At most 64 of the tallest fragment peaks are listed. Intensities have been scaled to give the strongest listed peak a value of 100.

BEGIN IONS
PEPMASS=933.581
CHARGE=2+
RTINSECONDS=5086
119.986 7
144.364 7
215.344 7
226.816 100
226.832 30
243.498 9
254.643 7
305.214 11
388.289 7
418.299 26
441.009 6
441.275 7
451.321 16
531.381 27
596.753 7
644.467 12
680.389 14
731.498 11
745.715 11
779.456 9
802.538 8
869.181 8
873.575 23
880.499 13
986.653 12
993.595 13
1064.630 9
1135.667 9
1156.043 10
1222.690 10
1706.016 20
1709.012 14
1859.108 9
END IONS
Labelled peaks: 531.381 [b2], 418.299 [b1], 873.575 [b6], 451.321 [y1], 680.389 [y3], 880.499 [y5], 993.595 [y6], 986.653 [b7], 644.467 [b3], 731.498 [b4], 305.214 [intact tag], 1222.690 [y9], 1064.630 [y7], 779.456 [y4], 1135.667 [y8], 802.538 [b5]
Suggested sequence: (tmtpro)-ILLSAAITVNDK(tmtpro)
Reliability: very high
Runners-up: nothing close
Modifications: a TMTpro tag on the N-terminus and a TMTpro tag on K12 | Elemental formula: C72[13C]14H150N16[15N]4O24 | Calculated monoisotopic mass: 1865.1483 Da | Share of listed intensity explained: 46% | Backbone bonds with an ion: 10 of 11 | Observed mass: 1865.147 Da

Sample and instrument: Proteolysis was carried out with trypsin. Which instrument? Orbitrap Fusion Lumos.